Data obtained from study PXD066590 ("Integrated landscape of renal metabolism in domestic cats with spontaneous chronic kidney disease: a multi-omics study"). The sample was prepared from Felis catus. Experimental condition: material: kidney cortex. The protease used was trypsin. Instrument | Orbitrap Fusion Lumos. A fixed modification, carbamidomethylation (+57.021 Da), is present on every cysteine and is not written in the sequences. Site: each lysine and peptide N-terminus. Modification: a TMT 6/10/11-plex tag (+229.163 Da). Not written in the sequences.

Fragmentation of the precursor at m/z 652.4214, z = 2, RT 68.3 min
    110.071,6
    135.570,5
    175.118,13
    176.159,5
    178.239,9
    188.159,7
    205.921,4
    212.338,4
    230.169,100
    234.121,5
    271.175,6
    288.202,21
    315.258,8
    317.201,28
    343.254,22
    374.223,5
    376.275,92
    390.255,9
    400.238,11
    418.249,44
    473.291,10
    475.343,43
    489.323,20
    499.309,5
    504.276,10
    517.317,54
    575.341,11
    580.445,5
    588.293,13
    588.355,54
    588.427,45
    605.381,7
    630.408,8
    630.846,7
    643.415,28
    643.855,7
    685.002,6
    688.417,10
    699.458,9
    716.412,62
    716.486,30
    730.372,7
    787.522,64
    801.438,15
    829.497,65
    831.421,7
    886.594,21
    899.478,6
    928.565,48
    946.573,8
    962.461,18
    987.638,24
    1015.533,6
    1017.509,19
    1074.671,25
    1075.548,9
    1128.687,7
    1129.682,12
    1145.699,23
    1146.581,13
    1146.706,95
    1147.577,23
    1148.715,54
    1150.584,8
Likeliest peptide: STVAQLVK
Confidence in the match: very strong, 99%
Calculated monoisotopic mass: 1302.8277 Da
Bonds covered: 7 of 7
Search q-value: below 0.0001
From protein: ATP synthase subunit alpha (ATP5F1A, A0ABI7YD11)
Location: 254-261
Organism: Felis catus
Residues whose order the peaks leave open: none
Ion assignments:
    110.071,6 n/a
    135.570,5 n/a
    175.118,13 n/a
    176.159,5 n/a
    178.239,9 n/a
    188.159,7 n/a
    205.921,4 n/a
    212.338,4 n/a
    230.169,100 whole tag
    234.121,5 n/a
    271.175,6 n/a
    288.202,21 n/a
    315.258,8 n/a
    317.201,28 b1
    343.254,22 n/a
    374.223,5 n/a
    376.275,92 y1
    390.255,9 a2
    400.238,11 b2-18
    418.249,44 b2
    473.291,10 n/a
    475.343,43 y2
    489.323,20 a3
    499.309,5 b3-18
    504.276,10 n/a
    517.317,54 b3
    575.341,11 n/a
    580.445,5 n/a
    588.293,13 n/a
    588.355,54 b4
    588.427,45 y3
    605.381,7 n/a
    630.408,8 n/a
    630.846,7 n/a
    643.415,28 p-18^2
    643.855,7 n/a
    685.002,6 n/a
    688.417,10 a5
    699.458,9 y4-17
    716.412,62 b5
    716.486,30 y4
    730.372,7 n/a
    787.522,64 y5
    801.438,15 n/a
    829.497,65 b6
    831.421,7 n/a
    886.594,21 y6
    899.478,6 n/a
    928.565,48 b7
    946.573,8 n/a
    962.461,18 n/a
    987.638,24 y7
    1015.533,6 n/a
    1017.509,19 n/a
    1074.671,25 n/a
    1075.548,9 n/a
    1128.687,7 n/a
    1129.682,12 n/a
    1145.699,23 n/a
    1146.581,13 n/a
    1146.706,95 n/a
    1147.577,23 n/a
    1148.715,54 n/a
    1150.584,8 n/a